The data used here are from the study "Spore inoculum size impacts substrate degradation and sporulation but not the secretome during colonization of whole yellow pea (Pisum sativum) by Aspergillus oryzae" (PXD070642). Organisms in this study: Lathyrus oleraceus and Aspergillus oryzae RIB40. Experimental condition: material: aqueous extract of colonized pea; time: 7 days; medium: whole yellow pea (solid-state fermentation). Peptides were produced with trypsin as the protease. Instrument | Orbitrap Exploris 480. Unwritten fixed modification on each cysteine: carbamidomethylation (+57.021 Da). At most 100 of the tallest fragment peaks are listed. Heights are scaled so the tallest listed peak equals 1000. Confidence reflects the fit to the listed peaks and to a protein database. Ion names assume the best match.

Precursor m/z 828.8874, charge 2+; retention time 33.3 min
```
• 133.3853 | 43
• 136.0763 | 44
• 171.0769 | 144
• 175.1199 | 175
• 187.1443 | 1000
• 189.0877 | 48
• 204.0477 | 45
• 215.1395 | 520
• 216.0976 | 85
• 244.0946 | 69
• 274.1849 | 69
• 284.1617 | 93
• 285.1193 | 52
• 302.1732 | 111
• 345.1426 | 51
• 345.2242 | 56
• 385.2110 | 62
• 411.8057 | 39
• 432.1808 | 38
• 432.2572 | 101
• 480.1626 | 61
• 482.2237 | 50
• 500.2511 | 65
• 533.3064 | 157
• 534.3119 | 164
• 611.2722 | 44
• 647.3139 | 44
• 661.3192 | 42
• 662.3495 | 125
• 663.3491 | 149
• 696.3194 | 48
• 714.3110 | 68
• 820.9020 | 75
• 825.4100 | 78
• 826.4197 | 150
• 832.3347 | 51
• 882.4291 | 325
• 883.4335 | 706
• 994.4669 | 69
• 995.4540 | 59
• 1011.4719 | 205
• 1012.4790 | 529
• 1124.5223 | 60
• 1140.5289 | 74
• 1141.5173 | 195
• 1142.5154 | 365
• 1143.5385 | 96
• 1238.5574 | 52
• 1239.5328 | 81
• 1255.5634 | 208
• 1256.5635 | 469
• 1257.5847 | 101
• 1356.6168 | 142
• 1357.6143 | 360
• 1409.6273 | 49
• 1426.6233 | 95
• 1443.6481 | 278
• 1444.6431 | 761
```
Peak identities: {"175.1199": "y1", "274.1849": "y2", "345.2242": "y3", "432.2572": "y4", "533.3064": "y5", "662.3495": "y6", "825.4100": "y7", "882.4291": "y8", "1011.4719": "y9", "1140.5289": "y10", "215.1395": "b2", "302.1732": "b3", "994.4669": "y9-NH3", "284.1617": "b3-H2O", "385.2110": "b4-H2O", "187.1443": "a2", "345.1426": "int(TNE)", "136.0763": "immonium Y"}
Assignment: TLSTNEEGYETSAVR
P(correct): 0.99
Mods: none
Calculated mass: 1655.7639 Da
Precursor error: -2.2 ppm
Intensity explained: 35%
Bonds covered: 12 of 14
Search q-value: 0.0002
Precursor neutral mass: 1655.760 Da
Order not shown by the fragments: T1-L2, T4-N5